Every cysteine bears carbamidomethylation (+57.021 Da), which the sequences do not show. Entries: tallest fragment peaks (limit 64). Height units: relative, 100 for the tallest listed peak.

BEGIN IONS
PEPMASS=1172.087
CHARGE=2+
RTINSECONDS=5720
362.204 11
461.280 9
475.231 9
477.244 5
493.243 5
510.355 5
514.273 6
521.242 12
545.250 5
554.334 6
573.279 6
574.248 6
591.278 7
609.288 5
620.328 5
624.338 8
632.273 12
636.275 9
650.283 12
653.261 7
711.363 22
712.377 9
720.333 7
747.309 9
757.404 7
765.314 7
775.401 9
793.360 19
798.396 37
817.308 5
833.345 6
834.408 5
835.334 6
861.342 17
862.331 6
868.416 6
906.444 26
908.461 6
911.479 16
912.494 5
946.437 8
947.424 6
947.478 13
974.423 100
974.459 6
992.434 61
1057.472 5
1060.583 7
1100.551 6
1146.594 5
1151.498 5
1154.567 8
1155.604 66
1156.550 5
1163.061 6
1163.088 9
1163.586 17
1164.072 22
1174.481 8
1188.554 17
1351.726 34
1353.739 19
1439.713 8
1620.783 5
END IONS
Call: EPFFEDNLPVPFISSYVQSK 0.99
Monoisotopic mass: 2342.1471 Da | Cleavages seen: 11 of 19 | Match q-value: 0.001 | Measured neutral mass: 2342.159 Da | Peptide ends: one end was not made by the enzyme | Stretches of unproven order: E1-F4, N7-L8, P9-V10, P11-F12, Q18-K20
Labelled peaks: 362.20 = y3 | 461.28 = y4 | 624.34 = y5 | 711.36 = y6 | 798.40 = y7 | 911.48 = y8 | 1155.60 = y10 | 1351.73 = y12 | 521.24 = b4 | 650.28 = b5 | 765.31 = b6 | 992.43 = b8 | 1188.55 = b10 | 632.27 = b5-H2O | 747.31 = b6-H2O | 861.34 = b7-H2O | 862.33 = b7-NH3 | 974.42 = b8-H2O | 493.24 = a4 | 1163.09 = p-H2O^2+ | 1163.59 = p-NH3^2+ | 554.33 = int. PVPFI

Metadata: This sample is of Adineta vaga origin. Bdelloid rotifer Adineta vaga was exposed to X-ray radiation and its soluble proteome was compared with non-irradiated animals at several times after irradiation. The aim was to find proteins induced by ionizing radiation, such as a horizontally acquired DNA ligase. Recorded for this sample: material: whole animal soluble protein extract. Digestion was done with trypsin. Spectrometer: timsTOF Pro.